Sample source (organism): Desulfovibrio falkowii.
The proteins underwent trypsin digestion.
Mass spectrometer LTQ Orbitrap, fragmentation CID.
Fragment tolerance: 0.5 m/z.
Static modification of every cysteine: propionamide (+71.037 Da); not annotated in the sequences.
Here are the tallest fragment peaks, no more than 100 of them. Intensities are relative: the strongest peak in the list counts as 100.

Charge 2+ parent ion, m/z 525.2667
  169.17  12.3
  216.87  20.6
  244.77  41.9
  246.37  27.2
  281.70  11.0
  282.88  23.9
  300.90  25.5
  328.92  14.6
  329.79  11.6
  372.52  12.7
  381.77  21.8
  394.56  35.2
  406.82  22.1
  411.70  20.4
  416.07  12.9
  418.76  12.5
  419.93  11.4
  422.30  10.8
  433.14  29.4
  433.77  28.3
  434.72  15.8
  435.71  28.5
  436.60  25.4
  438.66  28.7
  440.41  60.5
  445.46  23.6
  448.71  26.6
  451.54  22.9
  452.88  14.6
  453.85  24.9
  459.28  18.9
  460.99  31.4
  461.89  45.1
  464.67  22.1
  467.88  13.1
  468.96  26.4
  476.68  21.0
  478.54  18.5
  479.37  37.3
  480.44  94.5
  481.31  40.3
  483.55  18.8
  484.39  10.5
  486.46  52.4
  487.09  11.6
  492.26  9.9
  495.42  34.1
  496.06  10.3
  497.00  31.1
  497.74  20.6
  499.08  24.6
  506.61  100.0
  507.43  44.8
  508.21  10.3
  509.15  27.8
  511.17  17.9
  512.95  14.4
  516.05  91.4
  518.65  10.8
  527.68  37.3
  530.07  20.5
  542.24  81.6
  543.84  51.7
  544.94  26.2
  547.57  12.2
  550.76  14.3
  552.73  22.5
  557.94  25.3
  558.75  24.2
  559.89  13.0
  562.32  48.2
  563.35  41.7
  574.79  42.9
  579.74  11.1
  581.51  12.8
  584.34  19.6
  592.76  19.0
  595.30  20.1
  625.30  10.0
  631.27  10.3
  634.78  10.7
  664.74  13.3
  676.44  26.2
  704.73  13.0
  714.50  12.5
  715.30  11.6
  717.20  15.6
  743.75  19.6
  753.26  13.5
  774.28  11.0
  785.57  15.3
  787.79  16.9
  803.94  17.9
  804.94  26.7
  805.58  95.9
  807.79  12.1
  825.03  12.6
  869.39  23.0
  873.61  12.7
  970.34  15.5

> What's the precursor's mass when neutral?
1048.519 Da, where the mass equals 2 times (m/z − 1.00728).

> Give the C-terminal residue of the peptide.
The residue is arginine (R).

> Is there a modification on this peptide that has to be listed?
No modifications to list.

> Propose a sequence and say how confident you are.
- MLELTESAR	firm

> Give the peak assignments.
244.77 (b(2)) | 461.89 (y(4)) | 487.09 (b(4)) | 516.05 (p-H2O 2+) | 676.44 (y(6)) | 717.20 (b(6)) | 805.58 (y(7))

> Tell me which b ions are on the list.
b2, b4 and b6.

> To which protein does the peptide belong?
IscA/HesB family protein (Defa_16260, A0ABQ0E8L7), residues 1 to 9.

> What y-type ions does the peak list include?
y4, y6 and y7.

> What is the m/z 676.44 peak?
That's y(6) at m/z 676.44, in other words the last 6 residues (LTESAR), charge 1+.